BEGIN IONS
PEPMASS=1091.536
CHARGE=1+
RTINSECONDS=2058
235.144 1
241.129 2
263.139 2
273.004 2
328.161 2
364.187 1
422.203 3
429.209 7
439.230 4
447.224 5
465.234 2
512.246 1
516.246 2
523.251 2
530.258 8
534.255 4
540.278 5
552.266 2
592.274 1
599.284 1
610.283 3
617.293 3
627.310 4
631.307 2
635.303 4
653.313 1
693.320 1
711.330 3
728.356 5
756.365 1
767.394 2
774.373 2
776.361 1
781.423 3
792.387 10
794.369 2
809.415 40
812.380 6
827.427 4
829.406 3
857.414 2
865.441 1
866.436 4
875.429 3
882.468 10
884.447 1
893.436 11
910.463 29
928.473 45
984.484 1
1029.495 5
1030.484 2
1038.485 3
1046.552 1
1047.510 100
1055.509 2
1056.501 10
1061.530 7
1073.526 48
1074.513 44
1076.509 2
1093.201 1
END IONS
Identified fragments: 439.230 (y3+); 540.278 (y4+); 627.310 (y5+); 728.356 (y6+); 829.406 (y7+); 928.473 (y8+); 263.139 (b2+); 364.187 (b3+); 465.234 (b4+); 552.266 (b5+); 653.313 (b6+); 809.415 (b7+); 910.463 (b8+); 523.251 (y4-NH3+); 610.283 (y5-NH3+); 711.330 (y6-NH3+); 812.380 (y7-NH3+); 447.224 (b4-H2O+); 534.255 (b5-H2O+); 635.303 (b6-H2O+); 792.387 (b7-NH3+); 893.436 (b8-NH3+); 235.144 (a2+); 781.423 (a7+); 882.468 (a8+); 1073.526 (precursor-H2O+); 1074.513 (precursor-NH3+)
Candidate: YVTTSTRTY [near certain]
Chemical formula: C48H74N12O17 | Monoisotopic mass: 1090.5295 Da | Intensity explained: 60% | Backbone bonds with an ion: 8 of 8 | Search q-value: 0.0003 | From protein: Vimentin (VIM, P08670) | Location: 30-38 | Protein's organism: Homo sapiens | Neutral mass: 1090.529 Da

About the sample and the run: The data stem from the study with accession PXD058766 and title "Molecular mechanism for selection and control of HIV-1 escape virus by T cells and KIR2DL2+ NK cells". The study covers Homo sapiens and Human immunodeficiency virus 1. The study examines how HLA-C*12:02-restricted CD8+ T cells select an HIV-1 Pol escape mutant (PolV472A) and how KIR2DL2+ NK cells recognise cells infected with it. HLA class I immunopeptidomes were profiled from CD4.221-C*12:02 cells infected with wild-type NL4-3 or the PolV472A mutant virus, each sample split into odd and even HPLC fraction pools. Sample details: strain: CD4.221-C*12:02; material: B lymphoblastoid cells; treatment: HIV-1 NL4-3 PolV472A infection; genotype: virus Pol V472A mutant; time: 3 days post infection; extract: HLA class I peptides (W6/32 immunoprecipitation); fraction: even fraction pool. Sample preparation did not include digestion with a protease. Data were collected on Q Exactive HF.